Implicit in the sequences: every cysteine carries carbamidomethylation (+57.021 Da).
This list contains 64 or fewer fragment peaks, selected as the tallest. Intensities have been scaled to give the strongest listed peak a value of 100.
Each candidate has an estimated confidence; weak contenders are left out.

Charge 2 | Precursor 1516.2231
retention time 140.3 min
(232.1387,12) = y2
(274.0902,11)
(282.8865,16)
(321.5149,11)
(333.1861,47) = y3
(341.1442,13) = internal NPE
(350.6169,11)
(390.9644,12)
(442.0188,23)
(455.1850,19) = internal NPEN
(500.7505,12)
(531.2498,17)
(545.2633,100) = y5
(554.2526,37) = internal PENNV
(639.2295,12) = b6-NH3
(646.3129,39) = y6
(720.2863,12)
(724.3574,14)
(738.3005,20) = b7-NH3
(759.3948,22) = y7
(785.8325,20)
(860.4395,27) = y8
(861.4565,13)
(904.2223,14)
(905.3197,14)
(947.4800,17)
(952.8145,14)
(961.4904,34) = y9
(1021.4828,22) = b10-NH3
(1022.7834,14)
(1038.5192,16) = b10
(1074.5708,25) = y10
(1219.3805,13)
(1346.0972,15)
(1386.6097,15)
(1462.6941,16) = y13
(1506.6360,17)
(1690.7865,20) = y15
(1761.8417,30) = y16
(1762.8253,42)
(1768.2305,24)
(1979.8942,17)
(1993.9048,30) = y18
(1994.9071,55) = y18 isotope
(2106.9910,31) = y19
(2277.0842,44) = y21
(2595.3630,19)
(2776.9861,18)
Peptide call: SNPENNVGLITMANNCEVLTTLTPDTGR (confidence 99%)
Mods: only the fixed ones
Chemical formula: C124H207N37O47S2
Backbone bonds with an ion: 14 of 27
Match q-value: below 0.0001
Source protein: 26S proteasome non-ATPase regulatory subunit 4 (PSMD4, A0A671X0C6)
Taxon: Sparus aurata
Precursor neutral mass: 3030.432 Da

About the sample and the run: The biological source of the sample is Sparus aurata. Conditions of this sample: material: skin mucus; treatment: hypoxia. The digesting enzyme was trypsin. The experiment used Q Exactive as its mass spectrometer.